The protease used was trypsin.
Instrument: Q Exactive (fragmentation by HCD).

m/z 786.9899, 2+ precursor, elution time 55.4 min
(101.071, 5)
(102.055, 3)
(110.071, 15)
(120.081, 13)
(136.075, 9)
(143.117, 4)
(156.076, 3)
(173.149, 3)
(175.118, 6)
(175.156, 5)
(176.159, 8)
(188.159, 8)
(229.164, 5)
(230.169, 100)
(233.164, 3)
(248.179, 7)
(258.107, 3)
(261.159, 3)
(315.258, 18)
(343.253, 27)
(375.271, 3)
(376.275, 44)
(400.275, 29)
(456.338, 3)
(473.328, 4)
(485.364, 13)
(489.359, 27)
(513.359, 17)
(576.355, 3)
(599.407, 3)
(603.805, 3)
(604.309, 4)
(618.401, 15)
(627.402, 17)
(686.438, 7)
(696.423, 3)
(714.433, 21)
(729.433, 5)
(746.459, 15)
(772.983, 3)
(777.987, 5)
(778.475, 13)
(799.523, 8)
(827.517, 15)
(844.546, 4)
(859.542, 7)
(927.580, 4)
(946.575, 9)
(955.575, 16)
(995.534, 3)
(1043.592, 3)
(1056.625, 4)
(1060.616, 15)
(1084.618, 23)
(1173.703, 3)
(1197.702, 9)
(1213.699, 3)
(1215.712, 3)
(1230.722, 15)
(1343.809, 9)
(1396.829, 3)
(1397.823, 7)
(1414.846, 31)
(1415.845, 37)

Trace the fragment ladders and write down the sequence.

Taking the precursor at m/z 786.9899 with its charge of 2+, we get a neutral mass of 1571.965 Da.

Beginning at water plus a proton (19.018), read the y ions from the C-terminus:
y1 376.275: +357.257 = K(+229.16)
y2 489.359: +113.084 = L/I
y3 618.401: +129.042 = E
y4 746.459: +128.058 = Q
y5 859.542: +113.083 = L/I
y6 946.575: +87.033 = S
y7 1060.616: +114.041 = N
y8 1173.703: +113.087 = L/I
y9 1230.722: +57.019 = G
Delta mass, final y ion to intact peptide (MH+): 342.25 = L/I with the terminal +229.16

b fragments, read from the N-terminus, starting with one proton (1.007):
b1 343.253: +342.246 = L/I with the terminal +229.16
b2 400.275: +57.022 = G
b3 513.359: +113.084 = L/I
b4 627.402: +114.043 = N
b5 714.433: +87.031 = S
b6 827.517: +113.084 = L/I
b7 955.575: +128.058 = Q
b8 1084.618: +129.043 = E
b9 1197.702: +113.084 = L/I
Last b ion to MH+ minus water: 357.26 = K(+229.16)

Sequence matched: [+229.1629]-LGINSLQELK[+229.1629] (theoretical mass 1571.965 Da). The steps do not tell L from I, so the letters chosen there are not shown by the ladders.

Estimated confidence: 99%
Assigned peaks:
- 101.071: imm Q
- 102.055: imm E
- 230.169: cleaved tag
- 258.107: internal QE
- 315.258: a1
- 343.253: b1
- 376.275: y1
- 400.275: b2
- 485.364: a3
- 489.359: y2
- 513.359: b3
- 599.407: a4
- 618.401: y3
- 627.402: b4
- 686.438: a5
- 696.423: b5-H2O
- 714.433: b5
- 729.433: y4-NH3
- 746.459: y4
- 777.987: p-H2O++
- 778.475: p-NH3++
- 799.523: a6
- 827.517: b6
- 859.542: y5
- 927.580: a7
- 946.575: y6
- 955.575: b7
- 1043.592: y7-NH3
- 1056.625: a8
- 1060.616: y7
- 1084.618: b8
- 1173.703: y8
- 1197.702: b9
- 1213.699: y9-NH3
- 1230.722: y9